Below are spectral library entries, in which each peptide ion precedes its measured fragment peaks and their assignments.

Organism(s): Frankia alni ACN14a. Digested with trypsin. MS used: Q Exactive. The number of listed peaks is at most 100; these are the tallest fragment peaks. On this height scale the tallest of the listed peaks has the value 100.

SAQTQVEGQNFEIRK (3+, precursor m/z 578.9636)
```
x: 120.081; intensity: 13.31; ann: imm(F)
x: 129.066; intensity: 8.53
x: 129.102; intensity: 45.95; ann: y1-H2O
x: 130.087; intensity: 4.98; ann: y1-NH3
x: 131.082; intensity: 100.00; ann: a2
x: 136.076; intensity: 2.42
x: 140.071; intensity: 4.63
x: 147.113; intensity: 9.75; ann: y1
x: 155.081; intensity: 2.38
x: 157.097; intensity: 9.85
x: 159.077; intensity: 53.12; ann: b2
x: 167.081; intensity: 2.25
x: 169.061; intensity: 6.41
x: 173.092; intensity: 4.73
x: 175.119; intensity: 6.62
x: 176.104; intensity: 8.39
x: 182.129; intensity: 2.64
x: 183.077; intensity: 2.57
x: 183.114; intensity: 11.01
x: 184.108; intensity: 5.19
x: 185.092; intensity: 8.36
x: 185.165; intensity: 4.61
x: 186.087; intensity: 13.28; ann: int. GQ
x: 195.076; intensity: 12.88
x: 200.103; intensity: 6.98; ann: int. AQ
x: 200.139; intensity: 9.23; ann: y3-NH3²⁺
x: 201.123; intensity: 8.65; ann: int. VE-CO
x: 202.119; intensity: 2.70; ann: int. QT-CO
x: 211.108; intensity: 2.46; ann: int. VE-H2O
x: 212.103; intensity: 17.41; ann: int. QT-H2O
x: 213.088; intensity: 11.22
x: 215.596; intensity: 2.46
x: 228.135; intensity: 5.82; ann: int. QV
x: 229.118; intensity: 7.26; ann: int. VE
x: 230.114; intensity: 53.03; ann: int. QT
x: 234.123; intensity: 2.30
x: 285.157; intensity: 2.59
x: 287.134; intensity: 11.07; ann: b3
x: 295.140; intensity: 2.57
x: 297.120; intensity: 13.62
x: 302.619; intensity: 5.52
x: 303.214; intensity: 12.98; ann: y2
x: 323.135; intensity: 20.67
x: 329.182; intensity: 10.47; ann: int. TQV
x: 340.158; intensity: 7.43
x: 341.146; intensity: 21.39
x: 357.067; intensity: 2.66
x: 358.174; intensity: 2.39; ann: int. QTQ
x: 370.171; intensity: 4.79; ann: b4-H2O
x: 388.182; intensity: 6.96; ann: b4
x: 403.730; intensity: 5.66; ann: y6²⁺
x: 412.219; intensity: 5.36
x: 416.298; intensity: 24.99; ann: y3
x: 422.205; intensity: 2.63
x: 439.228; intensity: 2.27
x: 440.214; intensity: 10.72
x: 459.243; intensity: 4.89; ann: y7-NH3²⁺
x: 496.271; intensity: 22.51; ann: y8²⁺
x: 509.248; intensity: 2.57
x: 514.268; intensity: 6.19
x: 514.595; intensity: 12.01
x: 520.271; intensity: 14.77
x: 535.271; intensity: 4.24
x: 543.264; intensity: 2.48
x: 545.342; intensity: 29.59; ann: y4
x: 551.788; intensity: 12.43; ann: y9-H2O²⁺
x: 560.791; intensity: 28.10; ann: y9²⁺
x: 568.270; intensity: 2.39
x: 610.327; intensity: 26.66; ann: y10²⁺
x: 657.331; intensity: 5.67
x: 665.351; intensity: 16.96; ann: y11-H2O²⁺
x: 665.846; intensity: 32.13; ann: y11-NH3²⁺
x: 674.355; intensity: 8.62; ann: y11²⁺
x: 678.359; intensity: 2.28
x: 692.412; intensity: 23.19; ann: y5
x: 703.370; intensity: 2.54
x: 707.358; intensity: 4.84
x: 715.865; intensity: 6.59
x: 724.879; intensity: 31.25; ann: y12²⁺
x: 770.898; intensity: 2.82
x: 771.391; intensity: 10.79
x: 779.906; intensity: 11.29; ann: y13-H2O²⁺
x: 780.399; intensity: 26.61; ann: y13-NH3²⁺
x: 788.910; intensity: 5.11; ann: y13²⁺
x: 789.419; intensity: 15.45; ann: y6-NH3
x: 806.453; intensity: 36.47; ann: y6
x: 863.437; intensity: 4.89
x: 914.402; intensity: 4.61
x: 934.511; intensity: 7.54; ann: y7
x: 946.456; intensity: 5.40
x: 974.504; intensity: 10.91; ann: y8-NH3
x: 991.535; intensity: 51.22; ann: y8
x: 993.519; intensity: 4.80
x: 1091.549; intensity: 2.28
x: 1102.566; intensity: 5.66; ann: y9-H2O
x: 1103.550; intensity: 8.84; ann: y9-NH3
x: 1120.577; intensity: 47.44; ann: y9
x: 1219.641; intensity: 27.73; ann: y10
x: 1221.642; intensity: 2.67
x: 1347.702; intensity: 4.33; ann: y11
```
Certainty: confident, 99%